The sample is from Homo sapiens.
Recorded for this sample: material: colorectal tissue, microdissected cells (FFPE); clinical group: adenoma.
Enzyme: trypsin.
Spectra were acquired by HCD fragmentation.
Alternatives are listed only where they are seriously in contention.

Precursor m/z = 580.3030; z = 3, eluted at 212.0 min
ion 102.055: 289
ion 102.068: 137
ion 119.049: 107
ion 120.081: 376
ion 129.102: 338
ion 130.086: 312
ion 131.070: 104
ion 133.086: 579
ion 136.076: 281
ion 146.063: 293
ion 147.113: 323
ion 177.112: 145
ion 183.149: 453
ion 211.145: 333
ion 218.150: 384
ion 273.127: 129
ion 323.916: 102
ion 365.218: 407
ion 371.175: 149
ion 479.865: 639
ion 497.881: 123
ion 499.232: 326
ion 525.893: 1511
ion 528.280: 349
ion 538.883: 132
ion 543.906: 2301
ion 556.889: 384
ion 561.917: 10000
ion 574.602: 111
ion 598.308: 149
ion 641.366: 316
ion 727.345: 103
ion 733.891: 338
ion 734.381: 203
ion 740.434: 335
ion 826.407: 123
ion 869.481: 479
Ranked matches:
1. [+42.0106]-MVPLC[+57.0215]QVEVLYFAK (prob. 0.99)
Chemical formula: C81H127N17O21S2
Monoisotopic mass: 1737.8834 Da
Bond coverage: 8 of 13
Order not fixed by the main ion series: M1-V2, P3-V7
Marked peaks:
- 102.055: imm(E)
- 120.081: imm(F)
- 129.102: y1-H2O
- 130.086: y1-NH3
- 136.076: imm(Y)
- 146.063: a1
- 147.113: y1
- 218.150: y2
- 273.127: b2
- 365.218: y3
- 528.280: y4
- 641.366: y5
- 733.891: y12++
- 740.434: y6
- 869.481: y7